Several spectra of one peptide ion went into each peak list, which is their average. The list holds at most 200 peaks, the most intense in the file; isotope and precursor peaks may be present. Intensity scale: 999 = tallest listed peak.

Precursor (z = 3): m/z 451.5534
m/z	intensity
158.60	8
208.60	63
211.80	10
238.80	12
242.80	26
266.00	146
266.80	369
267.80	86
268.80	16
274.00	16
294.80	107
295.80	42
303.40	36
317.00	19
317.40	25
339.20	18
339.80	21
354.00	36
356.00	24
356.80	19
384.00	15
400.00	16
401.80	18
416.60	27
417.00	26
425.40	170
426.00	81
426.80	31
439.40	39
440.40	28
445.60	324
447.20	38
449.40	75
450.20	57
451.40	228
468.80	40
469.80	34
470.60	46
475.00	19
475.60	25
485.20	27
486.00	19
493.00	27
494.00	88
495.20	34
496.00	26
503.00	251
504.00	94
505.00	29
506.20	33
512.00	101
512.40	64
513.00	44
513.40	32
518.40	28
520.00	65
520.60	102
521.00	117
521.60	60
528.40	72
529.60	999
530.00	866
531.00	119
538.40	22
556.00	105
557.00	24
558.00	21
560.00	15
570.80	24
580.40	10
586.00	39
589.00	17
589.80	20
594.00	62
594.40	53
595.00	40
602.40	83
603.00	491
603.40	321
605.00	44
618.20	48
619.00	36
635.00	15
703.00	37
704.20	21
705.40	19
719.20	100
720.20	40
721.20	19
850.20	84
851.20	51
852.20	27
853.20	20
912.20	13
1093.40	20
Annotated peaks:
- y5, 618.20
- y6 +T, 719.20
- y8^2 +HM, 494.00
- y9^2 +A, 529.60
- y10^2 +F, 603.00
- b4, 503.00
- b5^2 +M, 317.40
- y9-H2O^2, 520.60
- b7^2 or y7^2, 425.40
- y7 or b7, 850.20
- p-H2O^3, 445.60
- b4 isotope, 504.00
- y6 isotope, 720.20
Assignment: FFAHMTDWGLK
Est. probability: 0.99
Formula: C65H89N15O15S | Monoisotopic mass: 1351.6383 Da | Intensity explained: 37% | Bonds covered: 6 of 10 | Residues whose order the peaks leave open: D7-K11

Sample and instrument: Taxon: Danio rerio. The method of fragmentation was CID. Fragments were measured at unit resolution, so match them within 0.5 m/z.